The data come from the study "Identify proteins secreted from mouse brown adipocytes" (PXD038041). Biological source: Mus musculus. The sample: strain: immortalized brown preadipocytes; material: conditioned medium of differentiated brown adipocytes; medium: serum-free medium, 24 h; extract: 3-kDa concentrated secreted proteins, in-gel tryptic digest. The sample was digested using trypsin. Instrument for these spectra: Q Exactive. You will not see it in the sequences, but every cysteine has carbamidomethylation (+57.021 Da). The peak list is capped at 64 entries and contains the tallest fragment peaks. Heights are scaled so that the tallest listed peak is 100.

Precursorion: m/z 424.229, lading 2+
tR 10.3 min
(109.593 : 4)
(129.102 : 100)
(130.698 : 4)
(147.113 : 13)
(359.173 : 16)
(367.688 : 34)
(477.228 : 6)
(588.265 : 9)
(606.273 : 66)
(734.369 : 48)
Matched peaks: y_1 (147.113); y_4 (477.228); y_5 (606.273); y_6 (734.369); y_6^2+ (367.688); y_1-H2O (129.102); y_5-H2O (588.265); y_6-NH3^2+ (359.173)
Peptide call: IKENSEK
Probability correct: 0.90
Alternatives: none close
Modifications: none
Molecular formula: C35H62N10O14
Explained intensity: 97%
Backbone bonds with an ion: 4 of 6
Order taken from the database: N4-E6